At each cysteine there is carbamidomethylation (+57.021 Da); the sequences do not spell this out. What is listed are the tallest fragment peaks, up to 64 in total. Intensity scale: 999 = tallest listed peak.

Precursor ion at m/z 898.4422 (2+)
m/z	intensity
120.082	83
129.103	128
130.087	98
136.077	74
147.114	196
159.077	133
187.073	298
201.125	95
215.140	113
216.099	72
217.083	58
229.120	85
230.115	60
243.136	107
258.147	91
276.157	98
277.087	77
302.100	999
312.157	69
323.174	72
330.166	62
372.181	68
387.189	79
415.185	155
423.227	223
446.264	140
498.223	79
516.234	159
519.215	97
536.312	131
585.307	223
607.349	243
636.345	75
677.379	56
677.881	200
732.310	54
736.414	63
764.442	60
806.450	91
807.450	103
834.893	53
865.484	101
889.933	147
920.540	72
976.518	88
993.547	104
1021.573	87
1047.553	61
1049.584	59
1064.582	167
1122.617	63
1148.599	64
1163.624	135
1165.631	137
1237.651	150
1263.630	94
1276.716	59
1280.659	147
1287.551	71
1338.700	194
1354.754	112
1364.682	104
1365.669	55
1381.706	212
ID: DADLTDTAQTR[Deamidated]ALFEK, probability 0.90; or DADLTDTAQ[Deamidated]TRALFEK, probability 0.10
The fragments leave the site open.
Bonds covered: 14 of 15 | Protein: GDP-L-fucose synthase (GFUS, Q13630) | Residues: 45-60 | Residues whose order the peaks leave open: D1-A2
Peaks accounted for for the first candidate:
120.082: F immonium
129.103: y1-H2O
130.087: y1-NH3
147.114: y1
159.077: a2
187.073: b2
201.125: internal DL-CO
215.140: internal LT
217.083: internal TD
229.120: internal DL
230.115: internal QT
258.147: y2-H2O
276.157: y2
302.100: b3
312.157: internal DLT-H2O
330.166: internal DLT
387.189: a4
415.185: b4
423.227: y3
498.223: b5-H2O
516.234: b5
536.312: y4
607.349: y5
732.310: b7
764.442: y6
865.484: y7
889.933: p-NH3++
976.518: y8-NH3
993.547: y8
1047.553: y9-NH3
1064.582: y9
1148.599: y10-NH3
1165.631: y10
1263.630: y11-NH3
1280.659: y11
1364.682: y12-NH3
1381.706: y12

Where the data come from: The sample was obtained from Homo sapiens. Experimental condition: material: saliva; clinical group: healthy; fraction: 3. The peptides result from digestion with trypsin. Fragmentation was carried out by HCD.